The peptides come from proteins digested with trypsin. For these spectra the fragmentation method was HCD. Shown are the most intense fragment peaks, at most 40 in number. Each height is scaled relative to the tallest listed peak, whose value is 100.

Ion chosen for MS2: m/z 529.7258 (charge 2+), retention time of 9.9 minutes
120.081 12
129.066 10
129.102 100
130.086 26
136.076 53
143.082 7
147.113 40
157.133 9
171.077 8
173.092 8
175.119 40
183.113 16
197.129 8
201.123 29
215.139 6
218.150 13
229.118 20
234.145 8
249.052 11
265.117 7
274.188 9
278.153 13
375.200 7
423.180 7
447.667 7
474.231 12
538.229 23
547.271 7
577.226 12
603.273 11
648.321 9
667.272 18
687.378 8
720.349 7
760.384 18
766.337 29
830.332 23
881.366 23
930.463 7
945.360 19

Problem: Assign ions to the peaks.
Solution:
ion	m/z
y1 +R	175.119
y4 +SM(+15.99)E	538.229
y5 +E	667.272
y6 +Y	830.332
y7 +D	945.360
b2 +LD	229.118
y4-CH4SO	474.231
y5-CH4SO	603.273
y6-CH4SO	766.337
y7-CH4SO	881.366
a2	201.123
Y immonium	136.076

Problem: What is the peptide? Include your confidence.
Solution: LDYESM(+15.99)ER
Confidence: 99%
Not ruled out: n/a

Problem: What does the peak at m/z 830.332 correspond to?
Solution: What appears at m/z 830.332 is y6, namely the last 6 residues (YESMER), charge 1+.